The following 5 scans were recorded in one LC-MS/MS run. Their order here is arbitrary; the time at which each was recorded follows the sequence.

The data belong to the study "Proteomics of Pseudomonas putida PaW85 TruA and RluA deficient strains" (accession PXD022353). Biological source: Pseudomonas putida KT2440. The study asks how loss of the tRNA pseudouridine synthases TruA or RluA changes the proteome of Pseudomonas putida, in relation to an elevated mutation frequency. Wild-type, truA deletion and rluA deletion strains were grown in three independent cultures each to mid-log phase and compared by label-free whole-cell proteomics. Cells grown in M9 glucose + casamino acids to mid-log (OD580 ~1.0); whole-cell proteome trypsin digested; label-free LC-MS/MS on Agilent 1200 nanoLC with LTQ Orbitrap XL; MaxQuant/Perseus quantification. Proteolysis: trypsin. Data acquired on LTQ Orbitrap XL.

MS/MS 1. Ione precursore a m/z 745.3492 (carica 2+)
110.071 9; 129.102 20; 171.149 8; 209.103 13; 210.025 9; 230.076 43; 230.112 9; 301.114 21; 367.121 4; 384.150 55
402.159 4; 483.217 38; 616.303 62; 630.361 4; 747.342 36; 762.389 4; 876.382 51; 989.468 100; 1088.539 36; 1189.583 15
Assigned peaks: y6 616.30, y7 747.34, y8 876.38, y9 989.47, y10 1088.54, y11 1189.58, b2 230.08, b3 301.11, b4 402.16, b4-H2O 384.15, b5-H2O 483.22
Candidates:
1. DNATVIEMPGTEGR (0.99)
Eluted at 116.7 min

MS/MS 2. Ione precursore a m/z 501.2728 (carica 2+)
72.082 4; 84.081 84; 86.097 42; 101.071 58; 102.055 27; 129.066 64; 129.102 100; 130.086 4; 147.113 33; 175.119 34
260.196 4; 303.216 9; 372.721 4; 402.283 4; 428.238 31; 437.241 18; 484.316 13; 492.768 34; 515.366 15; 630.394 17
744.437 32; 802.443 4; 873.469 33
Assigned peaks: y1 175.12, y2 303.22, y3 402.28, y4 515.37, y5 630.39, y6 744.44, y6++ 372.72, y7++ 437.24, b2 129.07, y7-H2O++ 428.24, a2 101.07, immonium V 72.08, immonium K-NH3 84.08, immonium L/I 86.10, immonium E 102.06
Candidates:
1. GAENDLVKR (0.99)
Eluted at 38.9 min

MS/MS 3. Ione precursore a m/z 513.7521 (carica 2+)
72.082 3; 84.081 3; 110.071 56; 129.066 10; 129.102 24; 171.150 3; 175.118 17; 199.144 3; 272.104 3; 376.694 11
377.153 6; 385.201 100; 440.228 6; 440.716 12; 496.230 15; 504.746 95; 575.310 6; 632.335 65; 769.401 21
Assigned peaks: y1 175.12, y5 575.31, y6 632.34, y7 769.40, y7++ 385.20, y8-H2O++ 440.23, y8-NH3++ 440.72, b3-H2O 377.15, prec-H2O++ 504.75, immonium H 110.07
Candidates:
1. EQHGGELTR (0.85)
Eluted at 28.6 min

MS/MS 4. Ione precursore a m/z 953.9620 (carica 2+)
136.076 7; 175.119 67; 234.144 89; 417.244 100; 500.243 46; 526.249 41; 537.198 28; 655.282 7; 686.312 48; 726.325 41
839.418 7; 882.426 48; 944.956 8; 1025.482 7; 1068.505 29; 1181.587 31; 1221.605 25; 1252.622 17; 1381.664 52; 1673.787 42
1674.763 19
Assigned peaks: y2 234.14, y4 526.25, y6 726.33, y8 1025.48, y10 1221.61, b4 500.24, b6 686.31, b8 882.43, b9 1068.51, b10 1181.59, b11 1252.62, b12 1381.66, prec-H2O++ 944.96, immonium Y 136.08
Candidates:
1. LRDDGEPVWLAEYESK (0.99)
Eluted at 160.9 min

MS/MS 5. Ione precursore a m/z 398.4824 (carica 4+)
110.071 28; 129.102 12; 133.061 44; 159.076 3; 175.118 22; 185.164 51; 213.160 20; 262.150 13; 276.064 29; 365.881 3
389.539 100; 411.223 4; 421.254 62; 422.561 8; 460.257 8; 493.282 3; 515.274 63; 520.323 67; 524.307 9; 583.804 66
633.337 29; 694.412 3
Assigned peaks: y1 175.12, y2 262.15, y9++ 515.27, y10++ 583.80, y10+++ 389.54, y11++ 633.34, y11+++ 422.56, y12+++ 460.26, y13+++ 493.28, b2 213.16, a2 185.16, immonium H 110.07
Candidates:
1. LVLVHGSRPQIESR (0.99)
Eluted at 73.3 min